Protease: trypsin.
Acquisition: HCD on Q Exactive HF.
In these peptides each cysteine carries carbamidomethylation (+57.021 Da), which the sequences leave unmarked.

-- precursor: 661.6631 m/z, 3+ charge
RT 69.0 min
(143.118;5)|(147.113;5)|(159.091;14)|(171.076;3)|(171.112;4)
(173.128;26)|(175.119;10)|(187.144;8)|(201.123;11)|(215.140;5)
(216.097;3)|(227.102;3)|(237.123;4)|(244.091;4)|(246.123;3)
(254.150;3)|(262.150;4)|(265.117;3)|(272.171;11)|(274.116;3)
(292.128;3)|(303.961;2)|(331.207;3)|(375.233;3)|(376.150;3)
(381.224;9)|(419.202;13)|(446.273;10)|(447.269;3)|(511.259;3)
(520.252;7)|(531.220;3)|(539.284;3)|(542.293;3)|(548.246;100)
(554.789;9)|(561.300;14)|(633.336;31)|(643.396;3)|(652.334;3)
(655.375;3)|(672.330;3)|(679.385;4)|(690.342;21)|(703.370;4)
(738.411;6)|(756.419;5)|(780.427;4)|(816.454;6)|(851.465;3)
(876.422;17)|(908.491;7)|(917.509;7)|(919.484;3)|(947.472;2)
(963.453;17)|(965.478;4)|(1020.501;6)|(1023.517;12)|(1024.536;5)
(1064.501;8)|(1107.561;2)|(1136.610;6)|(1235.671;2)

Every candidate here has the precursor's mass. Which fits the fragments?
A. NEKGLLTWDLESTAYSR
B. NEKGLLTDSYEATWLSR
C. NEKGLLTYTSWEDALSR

It is C, NEKGLLTYTSWEDALSR. Matched b and y ions by option: 6 for A, 7 for B and 15 for C.

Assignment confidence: 99%
Annotation:
159.091,immonium W
175.119,y1
216.097,a2
244.091,b2
262.150,y2
375.233,y3
446.273,y4
542.293,b5
561.300,y5
655.375,b6
672.330,y6-18
690.342,y6
738.411,b7-18
756.419,b7
876.422,y7
919.484,b8
963.453,y8
1064.501,y9
1107.561,b10